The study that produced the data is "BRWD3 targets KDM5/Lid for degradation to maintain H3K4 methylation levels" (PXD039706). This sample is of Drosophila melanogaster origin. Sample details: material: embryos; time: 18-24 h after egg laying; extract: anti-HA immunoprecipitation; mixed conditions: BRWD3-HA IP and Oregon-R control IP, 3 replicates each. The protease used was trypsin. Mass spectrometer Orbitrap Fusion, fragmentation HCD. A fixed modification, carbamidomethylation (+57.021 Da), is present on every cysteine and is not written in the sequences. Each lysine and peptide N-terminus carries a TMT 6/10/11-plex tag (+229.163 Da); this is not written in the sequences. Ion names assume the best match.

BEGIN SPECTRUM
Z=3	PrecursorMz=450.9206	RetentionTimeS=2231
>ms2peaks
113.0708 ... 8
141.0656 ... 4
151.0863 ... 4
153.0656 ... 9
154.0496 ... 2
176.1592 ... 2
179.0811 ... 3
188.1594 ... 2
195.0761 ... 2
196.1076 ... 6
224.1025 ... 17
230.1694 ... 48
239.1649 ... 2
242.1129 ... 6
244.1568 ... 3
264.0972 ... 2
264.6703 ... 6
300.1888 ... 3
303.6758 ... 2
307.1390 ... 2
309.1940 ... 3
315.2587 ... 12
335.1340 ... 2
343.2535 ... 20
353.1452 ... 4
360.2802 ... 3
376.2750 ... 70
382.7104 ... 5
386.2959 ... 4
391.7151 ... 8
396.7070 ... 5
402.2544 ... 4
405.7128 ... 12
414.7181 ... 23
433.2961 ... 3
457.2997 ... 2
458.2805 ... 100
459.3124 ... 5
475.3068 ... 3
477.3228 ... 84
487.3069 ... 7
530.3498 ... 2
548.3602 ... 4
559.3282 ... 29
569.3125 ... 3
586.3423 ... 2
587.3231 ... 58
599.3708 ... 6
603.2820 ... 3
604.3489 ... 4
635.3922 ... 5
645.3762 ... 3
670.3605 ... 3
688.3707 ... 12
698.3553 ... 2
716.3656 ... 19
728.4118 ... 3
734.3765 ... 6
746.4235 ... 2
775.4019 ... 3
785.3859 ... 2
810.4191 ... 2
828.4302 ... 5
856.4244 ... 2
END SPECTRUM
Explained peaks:
mz,ion
458.28,b2
477.32,y2
376.28,y1
587.32,b3
230.17,tag ion
559.33,a3
343.25,b1
716.37,b4
315.26,a1
688.37,a4
459.31,y2-H2O
635.39,y4
548.36,y3
309.19,y4-H2O^2+
569.31,b3-H2O
698.36,b4-H2O
856.42,b6-H2O
785.39,b5-H2O
239.16,y2^2+
746.42,y5-H2O
530.35,y3-H2O
Peptide: IDEESATK
ID confidence: 0.99
Monoisotopic mass: 1349.7444 Da
Precursor error: -3.3 ppm
Share of listed intensity explained: 70%
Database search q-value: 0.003